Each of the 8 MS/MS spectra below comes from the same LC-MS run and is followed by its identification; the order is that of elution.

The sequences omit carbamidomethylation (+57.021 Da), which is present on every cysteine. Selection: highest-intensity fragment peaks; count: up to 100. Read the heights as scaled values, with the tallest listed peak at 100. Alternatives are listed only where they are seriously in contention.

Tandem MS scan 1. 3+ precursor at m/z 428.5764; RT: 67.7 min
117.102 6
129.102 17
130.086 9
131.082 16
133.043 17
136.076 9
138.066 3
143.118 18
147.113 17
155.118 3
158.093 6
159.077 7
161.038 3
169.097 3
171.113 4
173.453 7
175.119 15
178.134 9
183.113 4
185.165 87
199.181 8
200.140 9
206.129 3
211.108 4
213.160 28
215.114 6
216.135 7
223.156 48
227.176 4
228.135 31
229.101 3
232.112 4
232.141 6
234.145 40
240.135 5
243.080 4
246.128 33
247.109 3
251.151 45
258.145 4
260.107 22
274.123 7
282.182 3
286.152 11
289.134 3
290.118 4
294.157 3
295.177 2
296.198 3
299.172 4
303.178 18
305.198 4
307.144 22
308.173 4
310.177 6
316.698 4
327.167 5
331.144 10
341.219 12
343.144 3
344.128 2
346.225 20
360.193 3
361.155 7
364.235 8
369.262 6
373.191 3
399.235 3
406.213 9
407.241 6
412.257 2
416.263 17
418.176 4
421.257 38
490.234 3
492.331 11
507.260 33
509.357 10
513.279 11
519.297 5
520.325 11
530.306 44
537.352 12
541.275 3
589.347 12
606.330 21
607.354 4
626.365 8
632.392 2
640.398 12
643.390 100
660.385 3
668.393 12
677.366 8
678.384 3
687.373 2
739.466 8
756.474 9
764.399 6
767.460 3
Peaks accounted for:
mz,ion
147.113,y1+
234.145,y2+
507.260,y4+
606.330,y5+
677.366,y6+
764.399,y7+
251.151,b2+
364.235,b3+
421.257,b4+
520.325,b5+
607.354,b6+
129.102,y1-H2O+
130.086,y1-NH3+
216.135,y2-H2O+
490.234,y4-NH3+
346.225,b3-H2O+
589.347,b6-H2O+
295.177,b6-H2O++
660.385,b7-H2O+
223.156,a2+
492.331,a5+
240.135,int(VSA-H2O)
258.145,int(VSA)
331.144,int(AVC)
343.144,int(CIS-H2O)
361.155,int(CIS)
373.191,int(VCI)
418.176,int(SAVC)
133.043,imm. C(cam)
Top hit: HLLGVSAVCISK
Est. probability: 0.99
Competing matches: none found
Chemical formula: C56H98N16O16S | Theoretical neutral mass: 1282.7067 Da
Another precursor seems to contribute: VIRPAMVIVCK/3 at m/z 429.25, with b2+ 213.160, y2+ 307.144, b3+ 369.262, y3+ 406.213, y4+ 519.297, b5+ 537.352, b6+ 668.393, b7+ 767.460

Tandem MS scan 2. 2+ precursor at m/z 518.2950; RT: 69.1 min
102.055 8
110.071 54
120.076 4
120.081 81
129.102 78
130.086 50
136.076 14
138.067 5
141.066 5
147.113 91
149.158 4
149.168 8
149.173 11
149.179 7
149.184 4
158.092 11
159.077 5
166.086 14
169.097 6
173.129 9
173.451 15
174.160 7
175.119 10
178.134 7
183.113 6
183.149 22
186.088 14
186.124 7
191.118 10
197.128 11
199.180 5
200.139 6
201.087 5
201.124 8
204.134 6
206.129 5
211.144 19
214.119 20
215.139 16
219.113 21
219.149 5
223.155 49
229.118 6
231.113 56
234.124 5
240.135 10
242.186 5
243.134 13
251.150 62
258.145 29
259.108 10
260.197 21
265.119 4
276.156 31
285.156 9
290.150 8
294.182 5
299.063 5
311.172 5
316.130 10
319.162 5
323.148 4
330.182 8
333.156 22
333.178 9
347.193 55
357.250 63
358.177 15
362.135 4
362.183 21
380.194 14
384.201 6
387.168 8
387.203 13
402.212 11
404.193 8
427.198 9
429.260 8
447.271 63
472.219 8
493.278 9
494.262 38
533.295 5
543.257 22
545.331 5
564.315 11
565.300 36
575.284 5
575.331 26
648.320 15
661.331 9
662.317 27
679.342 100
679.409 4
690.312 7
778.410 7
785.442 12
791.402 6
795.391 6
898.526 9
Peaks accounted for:
mz,ion
147.113,y1+
260.197,y2+
357.250,y3+
785.442,y7+
898.526,y8+
251.150,b2+
380.194,b3+
493.278,b4+
564.315,b5+
679.342,b6+
129.102,y1-H2O+
130.086,y1-NH3+
242.186,y2-H2O+
362.183,b3-H2O+
661.331,b6-H2O+
223.155,a2+
102.055,imm. E
110.071,imm. H
Top hit: HLELADPLK
Est. probability: 0.99
Competing matches: none found
Chemical formula: C47H78N12O14 | Theoretical neutral mass: 1034.5760 Da

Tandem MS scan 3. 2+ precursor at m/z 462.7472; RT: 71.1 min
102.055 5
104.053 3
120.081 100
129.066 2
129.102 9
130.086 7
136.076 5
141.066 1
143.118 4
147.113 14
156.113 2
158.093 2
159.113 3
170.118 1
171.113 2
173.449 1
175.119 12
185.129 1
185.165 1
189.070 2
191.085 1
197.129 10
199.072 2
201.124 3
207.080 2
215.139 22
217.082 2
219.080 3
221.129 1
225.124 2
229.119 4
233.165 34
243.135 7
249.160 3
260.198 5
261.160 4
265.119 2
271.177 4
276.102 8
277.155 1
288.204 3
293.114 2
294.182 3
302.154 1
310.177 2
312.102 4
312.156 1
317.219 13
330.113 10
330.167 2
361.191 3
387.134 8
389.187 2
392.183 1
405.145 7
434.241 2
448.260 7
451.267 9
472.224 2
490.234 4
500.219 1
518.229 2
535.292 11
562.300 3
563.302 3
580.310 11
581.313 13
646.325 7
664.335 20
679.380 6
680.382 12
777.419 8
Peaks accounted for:
mz,ion
147.113,y1+
260.198,y2+
317.219,y3+
448.260,y4+
535.292,y5+
664.335,y6+
777.419,y7+
261.160,b2+
129.102,y1-H2O+
130.086,y1-NH3+
646.325,y6-H2O+
233.165,a2+
143.118,int(GI-CO)
171.113,int(GI)
189.070,int(MG)
191.085,int(SM-CO)
199.072,int(ES-H2O)
215.139,int(LE-CO)
217.082,int(ES)
219.080,int(SM)
225.124,int(LE-H2O)
243.135,int(LE)
276.102,int(SMG)
302.154,int(MGI)
312.156,int(LES-H2O)
330.167,int(LES)
389.187,int(SMGI)
405.145,int(ESMG)
102.055,imm. E
104.053,imm. M
120.081,imm. F
Top hit: FLESMGIK
Est. probability: 0.99
Competing matches: none found
Chemical formula: C42H69N9O12S | Theoretical neutral mass: 923.4786 Da

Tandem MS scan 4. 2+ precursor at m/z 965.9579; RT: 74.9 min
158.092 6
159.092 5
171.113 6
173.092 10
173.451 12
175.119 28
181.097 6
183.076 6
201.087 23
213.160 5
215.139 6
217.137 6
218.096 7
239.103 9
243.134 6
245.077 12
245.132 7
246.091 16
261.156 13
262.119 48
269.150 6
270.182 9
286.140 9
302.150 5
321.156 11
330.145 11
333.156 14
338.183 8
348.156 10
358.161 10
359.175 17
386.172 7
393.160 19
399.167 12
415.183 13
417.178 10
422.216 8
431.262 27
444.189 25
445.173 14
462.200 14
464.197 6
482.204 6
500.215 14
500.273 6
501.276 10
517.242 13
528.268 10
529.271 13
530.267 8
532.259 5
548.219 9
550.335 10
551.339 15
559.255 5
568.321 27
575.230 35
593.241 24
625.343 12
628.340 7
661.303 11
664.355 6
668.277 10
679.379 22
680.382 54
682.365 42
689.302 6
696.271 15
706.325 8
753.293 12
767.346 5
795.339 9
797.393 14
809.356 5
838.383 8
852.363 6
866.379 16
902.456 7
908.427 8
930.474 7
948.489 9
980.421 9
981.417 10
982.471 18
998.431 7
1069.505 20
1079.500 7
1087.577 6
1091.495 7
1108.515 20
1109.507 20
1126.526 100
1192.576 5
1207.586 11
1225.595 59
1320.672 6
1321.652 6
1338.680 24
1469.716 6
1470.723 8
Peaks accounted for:
mz,ion
261.156,y2+
431.262,y4+
568.321,y5+
625.343,y6+
682.365,y7+
797.393,y8+
982.471,y10+
1069.505,y11+
1126.526,y12+
1225.595,y13+
1338.680,y14+
1469.716,y15+
201.087,b2+
348.156,b3+
462.200,b4+
593.241,b5+
706.325,b6+
908.427,y9-NH3+
1108.515,y12-H2O+
1109.507,y12-NH3+
1207.586,y13-H2O+
1320.672,y14-H2O+
1321.652,y14-NH3+
183.076,b2-H2O+
330.145,b3-H2O+
444.189,b4-H2O+
445.173,b4-NH3+
575.230,b5-H2O+
689.302,b6-NH3+
173.092,a2+
171.113,int(GL)
213.160,int(LV)
217.137,int(ML-CO)
218.096,int(NM-CO)
245.132,int(ML)
246.091,int(NM)
262.119,int(FN)
270.182,int(LVG)
333.156,int(AFN)
359.175,int(NML)
393.160,int(FNM)
422.216,int(HGLN)
464.197,int(AFNM)
1470.723,y15+ 13C
Top hit: EAFNMLVGSGQDGGHGLNK
Est. probability: 0.99
Competing matches: none found
Chemical formula: C81H127N25O28S | Theoretical neutral mass: 1929.9003 Da

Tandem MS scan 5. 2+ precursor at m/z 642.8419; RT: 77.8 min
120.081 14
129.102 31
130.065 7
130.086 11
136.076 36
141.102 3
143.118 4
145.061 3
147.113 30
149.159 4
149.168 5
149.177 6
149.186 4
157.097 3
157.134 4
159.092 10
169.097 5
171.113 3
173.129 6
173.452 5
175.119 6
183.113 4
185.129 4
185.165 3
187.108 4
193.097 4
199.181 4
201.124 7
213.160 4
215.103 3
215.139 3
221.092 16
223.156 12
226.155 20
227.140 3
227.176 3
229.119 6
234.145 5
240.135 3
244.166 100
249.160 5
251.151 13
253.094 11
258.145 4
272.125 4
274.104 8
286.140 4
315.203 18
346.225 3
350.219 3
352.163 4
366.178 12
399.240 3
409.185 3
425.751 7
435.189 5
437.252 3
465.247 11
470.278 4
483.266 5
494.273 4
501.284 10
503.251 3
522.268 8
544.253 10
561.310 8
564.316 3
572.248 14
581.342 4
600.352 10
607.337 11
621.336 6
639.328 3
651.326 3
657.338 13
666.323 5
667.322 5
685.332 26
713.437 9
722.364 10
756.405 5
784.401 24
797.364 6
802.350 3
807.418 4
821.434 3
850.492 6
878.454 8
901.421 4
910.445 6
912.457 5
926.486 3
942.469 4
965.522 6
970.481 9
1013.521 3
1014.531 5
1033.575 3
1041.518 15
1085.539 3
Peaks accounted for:
mz,ion
147.113,y1+
244.166,y2+
315.203,y3+
501.284,y4+
600.352,y5+
713.437,y6+
850.492,y7+
425.751,y7++
965.522,y8+
483.266,y8++
561.310,y10++
221.092,b2+
435.189,b4+
572.248,b5+
685.332,b6+
784.401,b7+
970.481,b8+
1041.518,b9+
129.102,y1-H2O+
130.086,y1-NH3+
226.155,y2-H2O+
227.140,y2-NH3+
667.322,b6-H2O+
193.097,a2+
544.253,a5+
657.338,a6+
756.405,a7+
1013.521,a9+
141.102,int(AP-CO)
157.097,int(GV)
169.097,int(AP)
185.165,int(LV-CO)
187.108,int(VD-CO)
213.160,int(LV)
215.103,int(VD)
223.156,int(HL-CO)
251.151,int(HL)
253.094,int(DH)
272.125,int(GVD)
350.219,int(HLV)
352.163,int(VDH)
366.178,int(DHL)
399.240,int(LVW)
409.185,int(GVDH)
465.247,int(VDHL)
470.278,int(LVWA)
136.076,imm. Y
159.092,imm. W
Top hit: YGVDHLVWAPK
Est. probability: 0.99
Competing matches: none found
Chemical formula: C62H89N15O15 | Theoretical neutral mass: 1283.6663 Da

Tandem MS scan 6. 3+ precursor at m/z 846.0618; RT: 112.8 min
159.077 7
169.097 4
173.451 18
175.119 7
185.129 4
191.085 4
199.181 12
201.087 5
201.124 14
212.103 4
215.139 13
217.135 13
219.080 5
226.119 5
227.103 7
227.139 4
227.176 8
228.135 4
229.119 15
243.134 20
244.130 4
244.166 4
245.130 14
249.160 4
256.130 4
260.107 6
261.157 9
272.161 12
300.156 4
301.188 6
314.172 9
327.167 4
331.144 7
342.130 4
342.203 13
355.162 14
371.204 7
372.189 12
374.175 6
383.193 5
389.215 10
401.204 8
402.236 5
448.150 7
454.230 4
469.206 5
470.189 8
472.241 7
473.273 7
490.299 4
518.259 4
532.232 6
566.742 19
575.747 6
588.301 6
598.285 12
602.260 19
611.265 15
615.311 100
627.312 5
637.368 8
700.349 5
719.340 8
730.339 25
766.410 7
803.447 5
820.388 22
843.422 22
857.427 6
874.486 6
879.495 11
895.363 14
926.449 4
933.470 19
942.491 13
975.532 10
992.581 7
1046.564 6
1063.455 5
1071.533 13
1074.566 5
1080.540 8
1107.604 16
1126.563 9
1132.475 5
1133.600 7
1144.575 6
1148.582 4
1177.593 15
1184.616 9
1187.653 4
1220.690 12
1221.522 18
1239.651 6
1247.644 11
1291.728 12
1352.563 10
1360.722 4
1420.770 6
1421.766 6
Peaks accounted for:
mz,ion
261.157,y2+
389.215,y3+
518.259,y4+
615.311,y5+
730.339,y6+
843.422,y7+
942.491,y8+
1071.533,y9+
1184.616,y10+
219.080,b2+
448.150,b4+
895.363,b8+
1063.455,b10+
532.232,b10++
575.747,b11++
1221.522,b12+
611.265,b12++
1352.563,b13+
244.130,y2-NH3+
371.204,y3-H2O+
372.189,y3-NH3+
598.285,y5-NH3+
1132.475,b11-H2O+
566.742,b11-H2O++
602.260,b12-H2O++
191.085,a2+
256.130,int(PAS)
327.167,int(PASA)
342.130,int(DPE)
342.203,int(LEV)
355.162,int(PEQ)
374.175,int(MLE)
469.206,int(PEQN)
470.189,int(DPEQ)
Top hit: MSNDFKGDPASAMLEVLDPEQNK
Est. probability: 0.99
Competing matches: none found
Chemical formula: C107H170N28O39S2 | Theoretical neutral mass: 2535.1621 Da

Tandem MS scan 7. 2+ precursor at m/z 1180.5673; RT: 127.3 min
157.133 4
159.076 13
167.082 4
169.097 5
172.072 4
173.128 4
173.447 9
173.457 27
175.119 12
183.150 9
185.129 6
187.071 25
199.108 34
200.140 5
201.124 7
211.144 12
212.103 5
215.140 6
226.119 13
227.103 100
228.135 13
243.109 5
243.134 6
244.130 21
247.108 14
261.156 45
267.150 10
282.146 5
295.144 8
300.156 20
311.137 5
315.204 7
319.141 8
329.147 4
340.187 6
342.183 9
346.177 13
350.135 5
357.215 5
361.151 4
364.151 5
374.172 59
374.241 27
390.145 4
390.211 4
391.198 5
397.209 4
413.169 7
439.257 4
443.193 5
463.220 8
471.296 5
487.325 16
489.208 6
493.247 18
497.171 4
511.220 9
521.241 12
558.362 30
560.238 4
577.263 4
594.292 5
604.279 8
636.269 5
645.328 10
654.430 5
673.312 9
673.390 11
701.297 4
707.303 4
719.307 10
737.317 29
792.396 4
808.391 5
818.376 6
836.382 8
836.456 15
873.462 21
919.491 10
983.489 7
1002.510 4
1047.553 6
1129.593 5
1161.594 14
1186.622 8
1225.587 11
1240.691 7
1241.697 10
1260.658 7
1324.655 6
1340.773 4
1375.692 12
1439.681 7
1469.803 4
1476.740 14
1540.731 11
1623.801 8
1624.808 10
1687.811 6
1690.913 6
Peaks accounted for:
mz,ion
261.156,y2+
374.241,y3+
487.325,y4+
558.362,y5+
673.390,y6+
836.456,y7+
983.489,y8+
1225.587,y10+
1324.655,y11+
1439.681,y12+
1540.731,y13+
1687.811,y14+
187.071,b2+
300.156,b3+
397.209,b4+
244.130,y2-NH3+
357.215,y3-NH3+
919.491,y8-CH4SO+
1047.553,y9-CH4SO+
1161.594,y10-CH4SO+
1260.658,y11-CH4SO+
1375.692,y12-CH4SO+
1476.740,y13-CH4SO+
1623.801,y14-CH4SO+
282.146,b3-H2O+
159.076,a2+
329.147,int(DVN)
340.187,int(LPE)
350.135,int(YDA)
364.151,int(FTD)
374.172,int(PEF)
390.145,int(NQM(ox))
463.220,int(FTDV)
497.171,int(M(ox)YDA)
511.220,int(FFTD)
521.241,int(PEFF)
737.317,int(PEFFTD)
1624.808,y14-CH4SO+ 13C
Top hit: DALPEFFTDVNQM(ox)YDALLNK
Est. probability: 0.90
Competing matches: none found
Chemical formula: C106H158N24O35S | Theoretical neutral mass: 2359.1042 Da

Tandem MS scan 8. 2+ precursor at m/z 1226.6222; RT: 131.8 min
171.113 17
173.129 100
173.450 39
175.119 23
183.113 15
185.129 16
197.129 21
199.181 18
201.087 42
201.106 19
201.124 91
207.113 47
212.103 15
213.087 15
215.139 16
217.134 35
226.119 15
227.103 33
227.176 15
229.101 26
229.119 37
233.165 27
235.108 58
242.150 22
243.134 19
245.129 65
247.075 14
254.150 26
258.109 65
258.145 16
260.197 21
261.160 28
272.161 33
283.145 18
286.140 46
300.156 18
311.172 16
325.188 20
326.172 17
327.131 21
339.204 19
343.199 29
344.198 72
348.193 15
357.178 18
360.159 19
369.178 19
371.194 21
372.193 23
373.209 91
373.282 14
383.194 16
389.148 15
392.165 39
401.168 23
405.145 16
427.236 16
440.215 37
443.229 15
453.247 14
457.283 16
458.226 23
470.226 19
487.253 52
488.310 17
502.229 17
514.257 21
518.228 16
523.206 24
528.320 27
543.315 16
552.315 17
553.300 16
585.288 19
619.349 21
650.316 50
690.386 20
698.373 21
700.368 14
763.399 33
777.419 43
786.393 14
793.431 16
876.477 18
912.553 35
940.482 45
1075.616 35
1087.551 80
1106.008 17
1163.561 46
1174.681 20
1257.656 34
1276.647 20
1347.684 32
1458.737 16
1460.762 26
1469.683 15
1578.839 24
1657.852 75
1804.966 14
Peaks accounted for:
mz,ion
373.209,y3+
487.253,y4+
650.316,y5+
763.399,y6+
876.477,y7+
1163.561,y10+
1276.647,y11+
1347.684,y12+
1460.762,y13+
235.108,b2+
348.193,b3+
258.145,y2-H2O+
470.226,y4-NH3+
502.229,b5-H2O+
1087.551,b10-H2O+
207.113,a2+
242.150,int(ALG)
286.140,int(IGD)
344.198,int(PFV)
357.178,int(ALGD)
401.168,int(LGDD)
457.283,int(PFVI)
528.320,int(PFVIA)
Top hit: SFIGDEPFVIALGDDIIYNPEK
Est. probability: 0.99
Competing matches: none found
Chemical formula: C114H170N24O36 | Theoretical neutral mass: 2451.2210 Da

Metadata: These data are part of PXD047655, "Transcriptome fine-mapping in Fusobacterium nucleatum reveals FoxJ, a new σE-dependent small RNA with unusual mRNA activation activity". Sample species: Fusobacterium nucleatum subsp. nucleatum ATCC 23726. Sample conditions: strain: ATCC 23726; material: cells; genome: NZ_CP028109.1. Digestion protease: trypsin. The measurements used Orbitrap Fusion as the mass spectrometer and HCD for fragmentation.